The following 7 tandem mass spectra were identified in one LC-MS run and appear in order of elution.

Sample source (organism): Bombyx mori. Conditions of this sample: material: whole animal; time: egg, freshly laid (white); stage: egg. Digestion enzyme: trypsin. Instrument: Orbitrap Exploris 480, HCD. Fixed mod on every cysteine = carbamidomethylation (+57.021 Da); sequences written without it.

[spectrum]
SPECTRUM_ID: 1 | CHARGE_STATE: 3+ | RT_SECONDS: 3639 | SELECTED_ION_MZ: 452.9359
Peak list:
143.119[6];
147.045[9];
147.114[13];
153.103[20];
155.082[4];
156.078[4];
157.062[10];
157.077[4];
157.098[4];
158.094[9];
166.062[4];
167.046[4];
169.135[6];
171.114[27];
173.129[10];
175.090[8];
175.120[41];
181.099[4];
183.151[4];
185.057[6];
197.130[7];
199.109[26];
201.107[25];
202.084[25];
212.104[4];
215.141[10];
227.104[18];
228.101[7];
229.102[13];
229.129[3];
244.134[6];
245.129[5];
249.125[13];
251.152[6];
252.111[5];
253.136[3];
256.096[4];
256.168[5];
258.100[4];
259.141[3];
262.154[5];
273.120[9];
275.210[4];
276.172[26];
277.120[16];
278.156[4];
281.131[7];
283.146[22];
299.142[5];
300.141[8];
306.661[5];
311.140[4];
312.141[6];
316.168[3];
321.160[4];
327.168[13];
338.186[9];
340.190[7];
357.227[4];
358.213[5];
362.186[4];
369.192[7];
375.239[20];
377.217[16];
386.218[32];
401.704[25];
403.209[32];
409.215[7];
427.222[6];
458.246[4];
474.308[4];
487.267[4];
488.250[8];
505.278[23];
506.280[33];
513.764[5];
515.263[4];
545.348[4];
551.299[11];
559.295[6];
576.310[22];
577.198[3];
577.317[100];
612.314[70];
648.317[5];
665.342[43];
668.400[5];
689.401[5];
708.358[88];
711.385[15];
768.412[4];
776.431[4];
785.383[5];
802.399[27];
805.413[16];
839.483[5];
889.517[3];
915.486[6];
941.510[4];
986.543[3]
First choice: LKPEISLAQTTR
Probability correct: 0.90
Mods: none
Calculated monoisotopic mass: 1355.7773 Da
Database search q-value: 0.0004
Fragment annotation: 158.094 [y1-17], 175.120 [y1], 244.134 [y4-18(2+)], 259.141 [y2-17], 276.172 [y2], 340.190 [y9(3+)], 377.217 [y3], 487.267 [y4-18], 488.250 [y4-17], 505.278 [y4], 559.295 [y5-17], 576.310 [y5], 668.400 [b6], 689.401 [y6], 776.431 [y7], 889.517 [y8]
Probably mixed in: SNAVFKVPEPNR/3 at m/z 453.25, with 202.084 [b2], 273.120 [b3], 386.218 [y3], 515.263 [y4], 612.314 [y5], 711.385 [y6], 839.483 [y7], 986.543 [y8]

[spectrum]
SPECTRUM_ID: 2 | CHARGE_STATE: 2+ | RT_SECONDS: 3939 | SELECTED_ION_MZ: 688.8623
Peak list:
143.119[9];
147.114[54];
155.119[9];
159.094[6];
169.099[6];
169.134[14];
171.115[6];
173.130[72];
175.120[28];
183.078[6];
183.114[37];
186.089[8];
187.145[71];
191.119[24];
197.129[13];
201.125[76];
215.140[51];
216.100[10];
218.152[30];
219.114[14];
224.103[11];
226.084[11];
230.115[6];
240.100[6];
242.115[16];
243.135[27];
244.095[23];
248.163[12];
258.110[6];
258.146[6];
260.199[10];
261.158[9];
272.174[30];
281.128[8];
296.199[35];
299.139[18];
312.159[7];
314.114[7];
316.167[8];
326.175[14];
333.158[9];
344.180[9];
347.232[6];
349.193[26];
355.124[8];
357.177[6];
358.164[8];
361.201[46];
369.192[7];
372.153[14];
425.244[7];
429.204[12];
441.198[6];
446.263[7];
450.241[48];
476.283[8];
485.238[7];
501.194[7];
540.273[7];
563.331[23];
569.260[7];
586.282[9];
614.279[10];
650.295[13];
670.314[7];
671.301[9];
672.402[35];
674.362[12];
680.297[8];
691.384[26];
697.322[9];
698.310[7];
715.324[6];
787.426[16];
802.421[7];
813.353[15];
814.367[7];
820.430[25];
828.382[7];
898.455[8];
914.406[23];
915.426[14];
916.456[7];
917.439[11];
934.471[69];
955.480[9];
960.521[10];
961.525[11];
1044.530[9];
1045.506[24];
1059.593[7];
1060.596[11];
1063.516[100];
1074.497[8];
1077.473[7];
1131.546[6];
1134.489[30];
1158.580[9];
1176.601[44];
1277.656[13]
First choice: VTIENEQLTMAK
Probability correct: 0.99
Mods: none
Calculated monoisotopic mass: 1375.7017 Da
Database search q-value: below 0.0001
Fragment annotation: 147.114 [y1], 173.130 [a2], 183.114 [b2-18], 187.145 [internal-TI-28], 197.129 [internal-TI-18], 201.125 [b2], 215.140 [internal-TI], 216.100 [internal-EN-28], 218.152 [y2], 226.084 [internal-EN-18], 230.115 [internal-EQ-28], 240.100 [internal-EQ-18], 243.135 [internal-IE], 244.095 [internal-EN], 258.110 [internal-EQ], 296.199 [b3-18], 349.193 [y3], 357.177 [internal-IEN], 372.153 [internal-NEQ], 425.244 [b4-18], 450.241 [y4], 485.238 [internal-NEQL], 501.194 [internal-ENEQ], 540.273 [b5-17], 563.331 [y5], 674.362 [y6-17], 691.384 [y6], 802.421 [y7-18], 820.430 [y7], 916.456 [y8-18], 917.439 [y8-17], 934.471 [y8], 1045.506 [y9-18], 1063.516 [y9], 1158.580 [y10-18], 1176.601 [y10], 1277.656 [y11]

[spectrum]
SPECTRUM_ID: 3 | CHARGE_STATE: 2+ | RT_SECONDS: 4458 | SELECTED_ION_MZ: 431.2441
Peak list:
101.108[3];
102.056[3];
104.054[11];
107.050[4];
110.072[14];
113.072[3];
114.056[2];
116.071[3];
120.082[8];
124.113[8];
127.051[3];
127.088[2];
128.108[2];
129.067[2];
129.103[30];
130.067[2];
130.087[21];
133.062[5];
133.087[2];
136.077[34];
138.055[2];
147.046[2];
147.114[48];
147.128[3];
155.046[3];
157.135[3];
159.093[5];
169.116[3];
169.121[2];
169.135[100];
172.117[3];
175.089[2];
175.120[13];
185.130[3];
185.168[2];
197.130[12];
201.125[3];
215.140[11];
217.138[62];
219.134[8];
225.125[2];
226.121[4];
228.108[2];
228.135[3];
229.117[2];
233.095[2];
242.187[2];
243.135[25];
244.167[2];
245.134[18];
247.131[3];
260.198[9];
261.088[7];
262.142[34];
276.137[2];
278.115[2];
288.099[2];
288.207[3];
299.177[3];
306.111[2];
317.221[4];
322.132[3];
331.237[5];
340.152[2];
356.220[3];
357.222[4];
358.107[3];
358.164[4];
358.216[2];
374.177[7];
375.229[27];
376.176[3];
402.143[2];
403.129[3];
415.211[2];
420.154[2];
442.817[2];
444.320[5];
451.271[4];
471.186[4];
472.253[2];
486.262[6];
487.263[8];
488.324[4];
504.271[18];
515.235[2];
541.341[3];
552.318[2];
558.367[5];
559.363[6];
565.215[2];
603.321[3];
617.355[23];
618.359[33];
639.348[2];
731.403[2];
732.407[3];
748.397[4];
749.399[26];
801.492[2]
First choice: LMIELDK
Probability correct: 0.98
Mods: none
Calculated monoisotopic mass: 860.4677 Da
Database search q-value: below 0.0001
Fragment annotation: 101.108 [imm(K)], 102.056 [imm(E)], 104.054 [imm(M)], 129.103 [y1-18], 130.087 [y1-17], 147.114 [y1], 217.138 [a2], 245.134 [b2], 262.142 [y2], 340.152 [internal-ELD-18], 356.220 [internal-IEL], 358.164 [internal-ELD], 358.216 [b3], 374.177 [internal-MIE], 375.229 [y3], 486.262 [y4-18], 487.263 [b4], 504.271 [y4], 617.355 [y5], 748.397 [y6]

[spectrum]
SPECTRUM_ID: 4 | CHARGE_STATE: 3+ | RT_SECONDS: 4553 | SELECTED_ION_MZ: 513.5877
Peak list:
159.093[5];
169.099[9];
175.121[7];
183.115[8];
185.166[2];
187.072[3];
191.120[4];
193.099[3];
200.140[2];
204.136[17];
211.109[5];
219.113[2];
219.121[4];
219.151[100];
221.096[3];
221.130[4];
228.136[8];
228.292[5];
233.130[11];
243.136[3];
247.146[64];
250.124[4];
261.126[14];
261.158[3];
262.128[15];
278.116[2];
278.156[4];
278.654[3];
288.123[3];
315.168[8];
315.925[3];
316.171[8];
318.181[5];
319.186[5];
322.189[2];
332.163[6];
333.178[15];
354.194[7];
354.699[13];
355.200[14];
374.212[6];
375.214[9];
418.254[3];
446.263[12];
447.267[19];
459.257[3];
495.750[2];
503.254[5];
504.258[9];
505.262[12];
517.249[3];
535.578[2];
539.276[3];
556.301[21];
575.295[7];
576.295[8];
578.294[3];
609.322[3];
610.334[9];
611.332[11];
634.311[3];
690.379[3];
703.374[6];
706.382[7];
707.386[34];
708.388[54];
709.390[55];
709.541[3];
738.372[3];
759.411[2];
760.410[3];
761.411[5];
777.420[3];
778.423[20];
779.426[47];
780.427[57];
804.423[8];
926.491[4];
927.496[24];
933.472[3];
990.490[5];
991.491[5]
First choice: LNYGTGETFPHFR
Probability correct: 0.90
Mods: none
Calculated monoisotopic mass: 1537.7314 Da
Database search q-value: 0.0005
Fragment annotation: 175.121 [y1], 200.140 [a2], 211.109 [b2-17], 228.136 [b2], 278.654 [y4(2+)], 322.189 [y2], 459.257 [y3], 495.750 [y8(2+)], 539.276 [y4-17], 556.301 [y4], 703.374 [y5], 804.423 [y6], 933.472 [y7], 990.490 [y8], 991.491 [y8+i]
Probably mixed in: VFAPYLEGK/2 at m/z 512.28, with 204.136 [y2], 247.146 [b2], 333.178 [y3], 446.263 [y4], 706.382 [y6], 777.420 [y7]

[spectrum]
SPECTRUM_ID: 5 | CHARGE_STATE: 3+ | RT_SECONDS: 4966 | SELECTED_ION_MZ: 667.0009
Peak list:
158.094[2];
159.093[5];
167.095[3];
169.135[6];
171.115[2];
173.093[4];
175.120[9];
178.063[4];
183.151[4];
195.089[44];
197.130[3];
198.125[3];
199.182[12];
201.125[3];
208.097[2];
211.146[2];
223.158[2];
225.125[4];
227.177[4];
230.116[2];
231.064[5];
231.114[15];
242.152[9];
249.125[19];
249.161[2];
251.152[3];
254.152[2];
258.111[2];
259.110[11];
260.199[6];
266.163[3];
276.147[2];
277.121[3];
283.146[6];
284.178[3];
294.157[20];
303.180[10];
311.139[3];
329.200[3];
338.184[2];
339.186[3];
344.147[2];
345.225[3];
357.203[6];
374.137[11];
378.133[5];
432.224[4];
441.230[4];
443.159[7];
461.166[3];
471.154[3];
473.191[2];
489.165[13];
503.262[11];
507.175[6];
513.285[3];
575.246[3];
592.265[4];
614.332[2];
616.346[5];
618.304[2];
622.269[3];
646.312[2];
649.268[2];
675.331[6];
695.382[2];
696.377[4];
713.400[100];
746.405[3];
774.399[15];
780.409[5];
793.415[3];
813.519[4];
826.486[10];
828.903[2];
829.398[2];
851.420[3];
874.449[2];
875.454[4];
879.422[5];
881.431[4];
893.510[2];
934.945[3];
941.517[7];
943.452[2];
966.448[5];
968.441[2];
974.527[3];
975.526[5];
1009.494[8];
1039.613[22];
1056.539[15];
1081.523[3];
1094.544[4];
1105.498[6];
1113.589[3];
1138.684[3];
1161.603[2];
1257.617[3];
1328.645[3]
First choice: IQTAEQAYKDAFEDELK
Probability correct: 0.90
Mods: none
Calculated monoisotopic mass: 1997.9582 Da
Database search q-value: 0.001
Fragment annotation: 225.125 [b2-17], 242.152 [b2], 260.199 [y2], 675.331 [b12-17(2+)], 828.903 [y14(2+)], 829.398 [y14(2+)+i], 851.420 [y7], 879.422 [y15(2+)], 934.945 [y16-17(2+)], 943.452 [y16(2+)], 966.448 [y8], 1094.544 [y9], 1257.617 [y10], 1328.645 [y11]
Probably mixed in: EFDDLPIAEQR/2 at m/z 666.83, with 175.120 [y1], 277.121 [b2], 303.180 [y2], 432.224 [y3], 503.262 [y4], 507.175 [b4], 616.346 [y5], 713.400 [y6], 826.486 [y7], 941.517 [y8], 1056.539 [y9]

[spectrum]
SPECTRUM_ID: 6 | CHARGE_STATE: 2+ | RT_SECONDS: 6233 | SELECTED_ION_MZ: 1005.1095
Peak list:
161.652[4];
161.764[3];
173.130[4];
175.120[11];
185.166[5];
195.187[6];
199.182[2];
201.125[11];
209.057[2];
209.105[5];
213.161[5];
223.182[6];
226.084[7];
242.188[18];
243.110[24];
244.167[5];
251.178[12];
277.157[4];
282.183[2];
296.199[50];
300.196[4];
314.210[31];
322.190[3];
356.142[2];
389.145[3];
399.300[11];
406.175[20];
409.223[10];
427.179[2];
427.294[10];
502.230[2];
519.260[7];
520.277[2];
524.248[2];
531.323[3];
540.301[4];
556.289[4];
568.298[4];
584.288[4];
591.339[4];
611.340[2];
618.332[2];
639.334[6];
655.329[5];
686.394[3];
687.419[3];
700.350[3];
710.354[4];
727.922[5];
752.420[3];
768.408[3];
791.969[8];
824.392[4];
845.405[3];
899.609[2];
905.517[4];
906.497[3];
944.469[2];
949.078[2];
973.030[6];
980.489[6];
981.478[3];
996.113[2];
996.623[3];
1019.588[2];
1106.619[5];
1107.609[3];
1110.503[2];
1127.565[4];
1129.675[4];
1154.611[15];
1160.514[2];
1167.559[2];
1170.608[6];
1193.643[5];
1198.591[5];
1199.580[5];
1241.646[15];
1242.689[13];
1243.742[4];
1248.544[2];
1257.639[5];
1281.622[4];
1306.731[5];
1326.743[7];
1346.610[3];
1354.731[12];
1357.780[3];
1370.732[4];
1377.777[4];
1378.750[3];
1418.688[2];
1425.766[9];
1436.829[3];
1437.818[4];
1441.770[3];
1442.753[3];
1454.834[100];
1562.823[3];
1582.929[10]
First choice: ISLLKPDLTELVRPVTSK
Probability correct: 0.90
Mods: none
Calculated monoisotopic mass: 2008.1932 Da
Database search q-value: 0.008
Fragment annotation: 173.130 [a2], 201.125 [b2], 296.199 [b3-18], 314.210 [b3], 399.300 [a4], 427.294 [b4], 531.323 [y5], 687.419 [y6], 727.922 [y13(2+)], 791.969 [y14(2+)], 996.113 [p-18(2+)], 996.623 [p-18(2+)+i], 1129.675 [y10], 1357.780 [y12], 1436.829 [y13-18], 1437.818 [y13-17], 1454.834 [y13], 1582.929 [y14]
Probably mixed in: IVSM(ox)HALSPIVYMNYVR/2 at m/z 1005.02, with 175.120 [y1], 213.161 [b2], 300.196 [b3], 584.288 [b5], 655.329 [b6], 768.408 [b7], 845.405 [y6], 944.469 [y7], 1154.611 [y9], 1241.646 [y10], 1354.731 [y11], 1425.766 [y12], 1562.823 [y13]

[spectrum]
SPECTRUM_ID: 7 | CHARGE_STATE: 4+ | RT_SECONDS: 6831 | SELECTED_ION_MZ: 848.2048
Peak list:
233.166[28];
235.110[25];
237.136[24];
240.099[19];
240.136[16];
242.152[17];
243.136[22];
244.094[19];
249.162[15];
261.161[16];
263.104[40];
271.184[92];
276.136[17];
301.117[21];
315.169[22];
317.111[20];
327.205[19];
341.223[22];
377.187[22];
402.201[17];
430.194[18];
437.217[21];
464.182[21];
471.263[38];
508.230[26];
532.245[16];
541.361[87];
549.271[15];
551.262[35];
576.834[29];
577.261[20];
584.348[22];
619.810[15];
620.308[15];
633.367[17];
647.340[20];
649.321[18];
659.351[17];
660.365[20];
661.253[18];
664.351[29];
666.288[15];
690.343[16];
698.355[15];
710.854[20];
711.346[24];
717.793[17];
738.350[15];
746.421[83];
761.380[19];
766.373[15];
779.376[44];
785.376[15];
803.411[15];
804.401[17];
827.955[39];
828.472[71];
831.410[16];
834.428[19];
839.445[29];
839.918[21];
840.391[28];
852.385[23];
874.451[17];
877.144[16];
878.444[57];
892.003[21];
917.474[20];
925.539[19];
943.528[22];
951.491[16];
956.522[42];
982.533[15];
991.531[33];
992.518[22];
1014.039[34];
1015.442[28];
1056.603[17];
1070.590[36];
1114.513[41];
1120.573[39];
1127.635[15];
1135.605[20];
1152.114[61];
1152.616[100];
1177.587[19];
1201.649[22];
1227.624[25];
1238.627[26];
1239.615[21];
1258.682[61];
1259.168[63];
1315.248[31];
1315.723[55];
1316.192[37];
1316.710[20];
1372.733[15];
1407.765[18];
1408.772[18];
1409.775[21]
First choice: ALFDSNIINVYLDEKYPEIPLQASDPLRR
Probability correct: 0.90
Mods: none
Calculated monoisotopic mass: 3388.7667 Da
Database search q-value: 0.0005
Fragment annotation: 271.184 [y4(2+)], 315.169 [internal-SNI], 317.111 [internal-DSN], 327.205 [internal-INV], 341.223 [internal-NII], 377.187 [internal-NVY], 430.194 [internal-DSNI], 464.182 [internal-FDSN], 541.361 [y4], 576.834 [y10(2+)], 633.367 [y11(2+)], 746.421 [y13(2+)], 761.380 [b7], 827.955 [y14(2+)], 839.445 [y21(3+)], 877.144 [y22(3+)], 892.003 [y15(2+)], 956.522 [y16(2+)], 1014.039 [y17(2+)], 1070.590 [y18(2+)], 1152.114 [y19(2+)], 1152.616 [y19(2+)+i], 1201.649 [y20(2+)], 1258.682 [y21(2+)]